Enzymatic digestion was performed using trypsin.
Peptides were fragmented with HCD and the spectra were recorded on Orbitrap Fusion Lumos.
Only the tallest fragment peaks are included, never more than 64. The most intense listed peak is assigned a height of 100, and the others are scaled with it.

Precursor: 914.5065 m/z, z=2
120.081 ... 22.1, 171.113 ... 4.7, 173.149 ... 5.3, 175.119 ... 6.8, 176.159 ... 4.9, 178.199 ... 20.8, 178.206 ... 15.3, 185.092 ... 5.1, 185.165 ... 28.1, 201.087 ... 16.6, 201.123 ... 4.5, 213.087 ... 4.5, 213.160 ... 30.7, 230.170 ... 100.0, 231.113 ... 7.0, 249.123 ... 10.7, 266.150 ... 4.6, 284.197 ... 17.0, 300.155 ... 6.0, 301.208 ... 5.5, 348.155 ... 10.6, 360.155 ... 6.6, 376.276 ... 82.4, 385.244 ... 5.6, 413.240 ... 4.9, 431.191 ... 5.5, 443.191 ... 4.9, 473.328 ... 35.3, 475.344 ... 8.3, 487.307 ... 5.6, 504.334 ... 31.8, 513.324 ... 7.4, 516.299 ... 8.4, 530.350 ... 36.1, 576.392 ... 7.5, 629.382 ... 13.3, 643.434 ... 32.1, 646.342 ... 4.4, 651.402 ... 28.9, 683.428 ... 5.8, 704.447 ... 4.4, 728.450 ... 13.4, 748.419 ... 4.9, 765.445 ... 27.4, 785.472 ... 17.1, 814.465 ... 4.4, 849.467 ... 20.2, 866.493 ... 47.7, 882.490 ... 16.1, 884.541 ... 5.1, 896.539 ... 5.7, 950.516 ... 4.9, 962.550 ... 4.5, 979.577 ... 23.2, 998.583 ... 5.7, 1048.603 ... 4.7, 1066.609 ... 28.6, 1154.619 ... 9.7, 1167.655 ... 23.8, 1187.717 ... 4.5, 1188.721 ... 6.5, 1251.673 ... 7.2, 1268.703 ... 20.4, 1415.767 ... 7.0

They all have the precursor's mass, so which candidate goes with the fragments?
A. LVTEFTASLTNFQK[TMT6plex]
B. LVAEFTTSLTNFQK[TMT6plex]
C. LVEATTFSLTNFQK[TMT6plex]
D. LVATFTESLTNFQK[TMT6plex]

Option B.

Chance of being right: 0.99
Interpreted peaks:
m/z 376.276: y1
m/z 504.334: y2
m/z 651.402: y3
m/z 765.445: y4
m/z 866.493: y5
m/z 979.577: y6
m/z 1066.609: y7
m/z 1167.655: y8
m/z 1268.703: y9
m/z 1415.767: y10
m/z 213.160: b2
m/z 284.197: b3
m/z 413.240: b4
m/z 487.307: y2-NH3
m/z 748.419: y4-NH3
m/z 849.467: y5-NH3
m/z 962.550: y6-NH3
m/z 1048.603: y7-H2O
m/z 1251.673: y9-NH3
m/z 185.165: a2
m/z 385.244: a4
m/z 171.113: int(VA)
m/z 201.087: int(AE)
m/z 201.123: int(SL)
m/z 231.113: int(FT-H2O)
m/z 249.123: int(FT)
m/z 300.155: int(VAE)
m/z 348.155: int(AEF)
m/z 120.081: immonium F
m/z 230.170: whole tag